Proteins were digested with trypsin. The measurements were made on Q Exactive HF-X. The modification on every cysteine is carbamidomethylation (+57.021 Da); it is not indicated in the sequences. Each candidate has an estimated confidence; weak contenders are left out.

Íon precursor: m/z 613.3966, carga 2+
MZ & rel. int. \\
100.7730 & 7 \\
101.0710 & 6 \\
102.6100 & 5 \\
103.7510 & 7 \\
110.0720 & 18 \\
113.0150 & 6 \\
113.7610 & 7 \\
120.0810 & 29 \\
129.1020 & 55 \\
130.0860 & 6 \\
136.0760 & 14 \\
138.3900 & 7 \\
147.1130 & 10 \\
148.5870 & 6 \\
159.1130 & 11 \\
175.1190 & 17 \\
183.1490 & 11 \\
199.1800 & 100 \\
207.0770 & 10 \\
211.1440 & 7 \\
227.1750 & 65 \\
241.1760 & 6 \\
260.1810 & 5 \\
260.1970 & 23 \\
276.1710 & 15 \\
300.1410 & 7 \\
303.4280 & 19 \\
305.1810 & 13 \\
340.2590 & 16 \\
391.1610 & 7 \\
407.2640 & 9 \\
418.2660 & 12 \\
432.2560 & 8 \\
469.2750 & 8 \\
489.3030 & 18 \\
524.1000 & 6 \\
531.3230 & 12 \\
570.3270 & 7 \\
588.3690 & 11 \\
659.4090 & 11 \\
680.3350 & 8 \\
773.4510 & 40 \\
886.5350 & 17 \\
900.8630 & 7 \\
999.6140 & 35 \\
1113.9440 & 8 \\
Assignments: 129.10 y1-H2O, 130.09 y1-NH3, 147.11 y1, 199.18 a2, 227.18 b2, 305.18 y3, 340.26 b3, 418.27 y4, 489.30 y5, 588.37 y6, 659.41 y7, 773.45 y8, 886.54 y9, 999.61 y10
First choice: LILLNAVALSAK [firm, 99%]
Elemental formula: C57H104N14O15; Calculated monoisotopic mass: 1224.7806 Da; Intensity explained: 56%; Backbone bonds with an ion: 9 of 11; Neutral mass: 1224.779 Da; Order not fixed by the main ion series: S10-A11